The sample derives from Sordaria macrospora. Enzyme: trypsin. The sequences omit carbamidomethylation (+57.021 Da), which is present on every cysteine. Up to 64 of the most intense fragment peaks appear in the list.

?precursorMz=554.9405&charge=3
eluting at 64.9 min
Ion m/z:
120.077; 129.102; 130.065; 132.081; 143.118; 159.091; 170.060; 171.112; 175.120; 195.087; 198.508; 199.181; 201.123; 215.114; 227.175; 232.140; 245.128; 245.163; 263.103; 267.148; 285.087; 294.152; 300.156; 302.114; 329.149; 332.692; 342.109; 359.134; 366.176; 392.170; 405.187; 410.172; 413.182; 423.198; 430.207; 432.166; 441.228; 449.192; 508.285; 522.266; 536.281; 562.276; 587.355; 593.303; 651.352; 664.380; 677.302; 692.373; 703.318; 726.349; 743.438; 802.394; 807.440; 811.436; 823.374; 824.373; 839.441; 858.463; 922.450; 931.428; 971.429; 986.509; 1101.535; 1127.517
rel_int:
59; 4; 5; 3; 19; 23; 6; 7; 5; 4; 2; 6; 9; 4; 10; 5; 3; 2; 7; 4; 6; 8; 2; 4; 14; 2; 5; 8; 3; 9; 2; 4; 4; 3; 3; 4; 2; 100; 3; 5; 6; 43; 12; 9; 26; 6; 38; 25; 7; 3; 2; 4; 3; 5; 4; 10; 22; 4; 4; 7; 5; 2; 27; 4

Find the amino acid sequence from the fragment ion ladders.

From precursor m/z 554.9405 and charge 3+, the neutral mass comes to 1661.800 Da.

Start at 19.018 (water plus a proton) and follow the y series from the C-terminus:
y1 175.120: +156.102 = R
y2 232.140: +57.020 = G
y3 392.170: +160.030 = C(+57.02)
y4 449.192: +57.022 = G
y5 562.276: +113.084 = L/I
y6 677.302: +115.026 = D
y7 824.373: +147.071 = F
Intact peptide (MH+) less the final y ion: 838.43 = unidentified residues

Starting from a proton (1.007), the b series reads from the N-terminus:
b2 171.112: +170.105 = a gap consistent with A + V, or G + L/I
b3 300.156: +129.044 = E
b5 536.281: +236.125 = a gap consistent with H + V
b6 593.303: +57.022 = G
b7 692.373: +99.070 = V
b8 839.441: +147.068 = F
b9 986.509: +147.068 = F
b10 1101.535: +115.026 = D

That gives [170.105]E[236.125]GVFFDLGCGR; these steps do not settle the rest. Each L may be isoleucine.

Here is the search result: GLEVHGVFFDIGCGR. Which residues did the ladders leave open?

170.105 = GL (calculated 170.106)
236.125 = VH (calculated 236.127)
The peptide's calculated mass is 1661.798 Da.

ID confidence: 0.99
Labelled peaks: y1 175.12; y2 232.14; y3 392.17; y4 449.19; y5 562.28; y6 677.30; y7 824.37; b2 171.11; b3 300.16; b5 536.28; b6 593.30; b7 692.37; b8 839.44; b9 986.51; b10 1101.54; y2-NH3 215.11; y4-NH3 432.17; a2 143.12; a5 508.29; a7 664.38; int. HG 195.09; int. FD 263.10; int. EVH 366.18; int. FFD 410.17; int. EVHG 423.20